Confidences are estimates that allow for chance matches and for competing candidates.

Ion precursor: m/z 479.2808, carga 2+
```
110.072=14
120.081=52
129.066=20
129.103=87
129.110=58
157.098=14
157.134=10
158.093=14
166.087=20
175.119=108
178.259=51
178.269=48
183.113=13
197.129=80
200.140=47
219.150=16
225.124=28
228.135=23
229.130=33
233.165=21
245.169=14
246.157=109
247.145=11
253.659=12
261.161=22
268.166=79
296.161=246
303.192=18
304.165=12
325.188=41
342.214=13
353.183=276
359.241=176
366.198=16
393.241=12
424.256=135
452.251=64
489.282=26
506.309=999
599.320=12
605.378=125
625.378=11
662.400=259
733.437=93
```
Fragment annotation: 120.081 is immonium F | 129.066 is int. AG | 129.103 is int. GV-CO | 157.098 is int. GV | 158.093 is y(1)-NH3 | 175.119 is y(1) | 197.129 is a(2) | 219.150 is int. VF-CO | 225.124 is b(2) | 228.135 is int. AGV | 229.130 is y(2)-NH3 | 233.165 is int. FL-CO | 246.157 is y(2) | 247.145 is int. VF | 253.659 is y(4)²⁺ | 261.161 is int. FL | 268.166 is a(3) | 296.161 is b(3) | 303.192 is y(5)²⁺ | 304.165 is int. GVF | 325.188 is a(4) | 342.214 is y(3)-NH3 | 353.183 is b(4) | 359.241 is y(3) | 424.256 is a(5) | 452.251 is b(5) | 489.282 is y(4)-NH3 | 506.309 is y(4) | 599.320 is b(6) | 605.378 is y(5) | 662.400 is y(6) | 733.437 is y(7)
Candidates, best first:
1. (pyro)-QLAGVFLAR	99%
PTMs: cyclisation to pyroglutamate on the N-terminus
Precursor mass error: +2.8 ppm
Intensity explained: 91%
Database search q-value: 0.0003
Protein match: Probable leucine aminopeptidase protein (RHE_CH00213, Q2KDP9)
Observed mass: 956.547 Da
Order not fixed by the main ion series: Q1-L2

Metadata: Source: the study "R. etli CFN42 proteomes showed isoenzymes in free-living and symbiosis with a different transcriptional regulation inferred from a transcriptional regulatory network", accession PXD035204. Organism(s): Rhizobium etli CFN 42. The sample: strain: CFN42; material: free-living cells; setting: free-living culture; time: 6 h growth; medium: minimal medium with ammonium chloride and succinate. Enzyme: trypsin. Run on LTQ, fragmented with HCD.